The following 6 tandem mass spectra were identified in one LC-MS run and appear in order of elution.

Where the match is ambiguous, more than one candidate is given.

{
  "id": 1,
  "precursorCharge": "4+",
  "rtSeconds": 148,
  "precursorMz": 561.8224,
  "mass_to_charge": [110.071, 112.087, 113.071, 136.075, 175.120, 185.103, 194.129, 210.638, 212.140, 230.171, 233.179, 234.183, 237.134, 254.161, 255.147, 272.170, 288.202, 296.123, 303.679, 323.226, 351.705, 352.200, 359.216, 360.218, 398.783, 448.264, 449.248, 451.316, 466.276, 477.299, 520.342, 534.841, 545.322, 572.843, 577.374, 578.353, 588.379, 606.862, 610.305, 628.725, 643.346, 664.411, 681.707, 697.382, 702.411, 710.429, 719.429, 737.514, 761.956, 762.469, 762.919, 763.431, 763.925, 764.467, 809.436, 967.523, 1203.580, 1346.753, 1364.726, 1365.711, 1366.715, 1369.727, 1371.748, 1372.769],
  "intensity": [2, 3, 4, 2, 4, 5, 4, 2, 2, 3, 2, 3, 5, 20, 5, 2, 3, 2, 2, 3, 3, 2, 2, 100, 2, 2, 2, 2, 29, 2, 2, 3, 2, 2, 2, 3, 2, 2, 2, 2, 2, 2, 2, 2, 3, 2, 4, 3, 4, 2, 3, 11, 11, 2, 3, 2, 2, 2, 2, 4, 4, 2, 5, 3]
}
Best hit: [TMTpro]-K[TMTpro]SPFSGPTDPRPPPR
Confidence: 0.99
Identified fragments: 112.087 -> imm R-NH3 | 175.120 -> y1 | 254.161 -> y2-H2O | 255.147 -> y2-NH3 | 272.170 -> y2 | 351.705 -> y6-NH3++ | 352.200 -> y3-NH3 | 360.218 -> y6++ | 448.264 -> y4-H2O | 449.248 -> y4-NH3 | 466.276 -> y4 | 534.841 -> b4++ | 578.353 -> b5++ | 606.862 -> b6++ | 702.411 -> y6-NH3 | 719.429 -> y6 | 737.514 -> b1 | 763.431 -> b9++

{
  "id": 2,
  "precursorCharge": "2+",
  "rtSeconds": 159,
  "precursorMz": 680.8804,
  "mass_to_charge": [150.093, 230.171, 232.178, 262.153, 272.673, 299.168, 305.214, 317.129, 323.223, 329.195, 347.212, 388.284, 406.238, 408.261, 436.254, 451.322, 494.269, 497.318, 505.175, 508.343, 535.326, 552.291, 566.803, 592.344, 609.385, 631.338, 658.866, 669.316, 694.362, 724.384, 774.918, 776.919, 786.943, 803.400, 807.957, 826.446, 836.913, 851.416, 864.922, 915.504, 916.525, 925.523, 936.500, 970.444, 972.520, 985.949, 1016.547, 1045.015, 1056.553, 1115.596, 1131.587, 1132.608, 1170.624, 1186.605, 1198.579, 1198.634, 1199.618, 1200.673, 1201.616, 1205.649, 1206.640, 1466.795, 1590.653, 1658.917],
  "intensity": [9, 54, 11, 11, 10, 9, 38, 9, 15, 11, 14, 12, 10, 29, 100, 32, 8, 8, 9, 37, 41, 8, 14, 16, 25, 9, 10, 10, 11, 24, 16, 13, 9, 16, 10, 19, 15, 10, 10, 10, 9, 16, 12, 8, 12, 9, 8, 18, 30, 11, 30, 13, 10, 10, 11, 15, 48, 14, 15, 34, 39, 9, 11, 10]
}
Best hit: [TMTpro]-MVGC[Carbamidomethyl]TGK[TMTpro]
Confidence: 0.99
Identified fragments: 305.214 -> tag ion | 317.129 -> int(VGC[Carbamidomethyl]) | 408.261 -> a1 | 436.254 -> b1 | 451.322 -> y1 | 508.343 -> y2 | 535.326 -> b2 | 592.344 -> b3 | 609.385 -> y3 | 826.446 -> y5 | 925.523 -> y6

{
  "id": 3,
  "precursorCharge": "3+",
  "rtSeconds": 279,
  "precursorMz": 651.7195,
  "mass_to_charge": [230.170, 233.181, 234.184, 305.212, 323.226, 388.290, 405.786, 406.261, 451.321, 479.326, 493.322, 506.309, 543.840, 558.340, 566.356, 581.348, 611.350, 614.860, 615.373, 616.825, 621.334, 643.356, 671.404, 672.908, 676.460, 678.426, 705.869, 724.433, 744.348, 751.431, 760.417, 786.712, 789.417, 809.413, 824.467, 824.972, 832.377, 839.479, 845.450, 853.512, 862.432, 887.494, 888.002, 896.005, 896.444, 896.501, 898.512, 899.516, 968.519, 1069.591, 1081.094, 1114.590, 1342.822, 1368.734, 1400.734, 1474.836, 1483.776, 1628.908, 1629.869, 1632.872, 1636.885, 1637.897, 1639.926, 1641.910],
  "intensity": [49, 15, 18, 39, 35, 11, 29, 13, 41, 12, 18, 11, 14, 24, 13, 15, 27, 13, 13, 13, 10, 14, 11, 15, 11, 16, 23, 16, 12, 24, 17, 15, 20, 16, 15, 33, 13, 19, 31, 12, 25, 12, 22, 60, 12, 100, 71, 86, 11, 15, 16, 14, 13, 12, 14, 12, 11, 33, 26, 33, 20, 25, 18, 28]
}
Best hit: [TMTpro]-TK[TMTpro]FENLC[Carbamidomethyl]K[TMTpro] isolated at M+1
Confidence: 0.85
Identified fragments: 305.212 -> tag ion | 406.261 -> b1 | 451.321 -> y1 | 493.322 -> b3++ | 611.350 -> y2 | 614.860 -> b5++ | 671.404 -> b6++ | 724.433 -> y3 | 751.431 -> b7++ | 1114.590 -> y6

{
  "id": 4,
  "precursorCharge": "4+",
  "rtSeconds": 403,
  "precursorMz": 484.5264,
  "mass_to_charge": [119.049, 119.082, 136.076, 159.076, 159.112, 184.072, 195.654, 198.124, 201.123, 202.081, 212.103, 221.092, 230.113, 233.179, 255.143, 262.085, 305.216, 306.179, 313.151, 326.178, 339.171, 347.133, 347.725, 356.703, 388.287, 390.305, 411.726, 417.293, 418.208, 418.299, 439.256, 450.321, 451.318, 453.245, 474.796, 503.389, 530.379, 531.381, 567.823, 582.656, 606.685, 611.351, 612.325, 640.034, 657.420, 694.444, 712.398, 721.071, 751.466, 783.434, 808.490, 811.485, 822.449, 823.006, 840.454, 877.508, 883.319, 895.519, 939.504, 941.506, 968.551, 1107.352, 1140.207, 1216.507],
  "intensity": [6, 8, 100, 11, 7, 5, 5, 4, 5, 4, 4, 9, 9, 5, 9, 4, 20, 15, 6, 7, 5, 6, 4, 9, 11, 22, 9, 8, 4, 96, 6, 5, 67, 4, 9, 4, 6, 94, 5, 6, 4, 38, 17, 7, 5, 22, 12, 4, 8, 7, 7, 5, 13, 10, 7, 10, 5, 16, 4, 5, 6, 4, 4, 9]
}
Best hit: [TMTpro]-IIYGGSVTGATC[Carbamidomethyl]K[TMTpro]
Confidence: 0.99
Identified fragments: 136.076 -> imm Y | 159.076 -> int(TG) | 184.072 -> int(GGS-H2O) | 201.123 -> int(VT) | 202.081 -> int(GGS) | 212.103 -> int(TGA-H2O) | 221.092 -> int(YG) | 230.113 -> int(TGA) | 262.085 -> int(TC[Carbamidomethyl]) | 305.216 -> tag ion | 306.179 -> y2++ | 356.703 -> y3++ | 390.305 -> a1 | 411.726 -> y5-H2O++ | 418.299 -> b1 | 451.318 -> y1 | 503.389 -> a2 | 531.381 -> b2 | 611.351 -> y2 | 612.325 -> y10-H2O++ | 694.444 -> b3 | 712.398 -> y3 | 751.466 -> b4 | 783.434 -> y4 | 808.490 -> b5 | 822.449 -> y5-H2O | 840.454 -> y5 | 877.508 -> b6-H2O | 895.519 -> b6 | 941.506 -> y6

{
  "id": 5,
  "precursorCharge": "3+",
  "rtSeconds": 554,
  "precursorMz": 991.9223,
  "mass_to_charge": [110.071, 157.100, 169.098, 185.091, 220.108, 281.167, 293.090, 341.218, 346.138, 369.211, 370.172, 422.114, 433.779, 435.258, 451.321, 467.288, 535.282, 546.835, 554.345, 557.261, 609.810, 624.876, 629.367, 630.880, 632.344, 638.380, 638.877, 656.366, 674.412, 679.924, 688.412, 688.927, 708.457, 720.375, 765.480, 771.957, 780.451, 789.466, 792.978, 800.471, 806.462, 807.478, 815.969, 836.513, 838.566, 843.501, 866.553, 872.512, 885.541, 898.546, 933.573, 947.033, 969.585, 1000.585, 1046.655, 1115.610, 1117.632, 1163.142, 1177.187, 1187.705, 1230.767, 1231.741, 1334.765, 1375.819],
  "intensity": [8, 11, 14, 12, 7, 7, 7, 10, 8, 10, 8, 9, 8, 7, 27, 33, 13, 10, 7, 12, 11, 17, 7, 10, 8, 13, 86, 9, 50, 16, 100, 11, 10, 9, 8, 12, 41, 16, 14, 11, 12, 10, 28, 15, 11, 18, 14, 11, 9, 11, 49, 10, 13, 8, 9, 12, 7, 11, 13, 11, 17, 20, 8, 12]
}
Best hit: [TMTpro]-EK[TMTpro]PQANVPSALPSLPAGSGLK[TMTpro]
Confidence: 0.99
Identified fragments: 169.098 -> int(PA) | 185.091 -> int(PS) | 369.211 -> int(PSAL) | 370.172 -> int(PAGSG) | 433.779 -> b2++ | 451.321 -> y1 | 467.288 -> y7++ | 638.877 -> b6++ | 688.412 -> b7++ | 708.457 -> y4 | 765.480 -> y5 | 780.451 -> b9++ | 815.969 -> b10++ | 836.513 -> y6 | 838.566 -> a2 | 866.553 -> b2 | 872.512 -> b11++ | 933.573 -> y7 | 1046.655 -> y8 | 1177.187 -> b18++ | 1375.819 -> b7

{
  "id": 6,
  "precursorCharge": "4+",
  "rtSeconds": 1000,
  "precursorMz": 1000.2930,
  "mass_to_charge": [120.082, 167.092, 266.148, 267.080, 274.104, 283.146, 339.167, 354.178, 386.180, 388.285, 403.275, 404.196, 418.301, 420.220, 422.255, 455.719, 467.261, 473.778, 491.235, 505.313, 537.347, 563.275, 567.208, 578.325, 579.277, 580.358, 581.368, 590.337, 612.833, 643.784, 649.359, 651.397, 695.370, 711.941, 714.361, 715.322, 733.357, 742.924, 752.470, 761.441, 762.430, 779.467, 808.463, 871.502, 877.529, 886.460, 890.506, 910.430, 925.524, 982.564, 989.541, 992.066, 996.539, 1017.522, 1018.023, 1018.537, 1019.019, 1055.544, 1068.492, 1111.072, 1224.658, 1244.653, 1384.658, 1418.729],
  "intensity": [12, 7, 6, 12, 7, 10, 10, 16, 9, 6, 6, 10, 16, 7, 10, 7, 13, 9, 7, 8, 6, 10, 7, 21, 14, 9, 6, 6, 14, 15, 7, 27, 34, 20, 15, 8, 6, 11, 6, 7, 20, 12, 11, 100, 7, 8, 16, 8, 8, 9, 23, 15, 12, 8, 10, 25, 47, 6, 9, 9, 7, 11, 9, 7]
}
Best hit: [TMTpro]-LC[Carbamidomethyl]PPVPGQALLDLVVSPPAPTDPSFAQFQAEK[TMTpro]
Confidence: 0.90
Identified fragments: 120.082 -> imm F | 266.148 -> int(PPA) | 354.178 -> int(PGQA) | 418.301 -> b1 | 467.261 -> int(PGQAL) | 578.325 -> b2 | 579.277 -> int(PPAPTD) | 580.358 -> y2 | 651.397 -> y3 | 761.441 -> y4-H2O | 762.430 -> y4-NH3 | 779.467 -> y4 | 871.502 -> b5 | 1018.023 -> y16++ | 1111.072 -> y18++ | 1224.658 -> b9

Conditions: Sample origin: Homo sapiens. Recorded for this sample: run type: fraction series; material: spinal cord tissue; extract: high-pH reversed-phase peptide fraction; fraction: 23. Proteins were digested with trypsin. Acquisition details: instrument Orbitrap Astral, fragmentation HCD.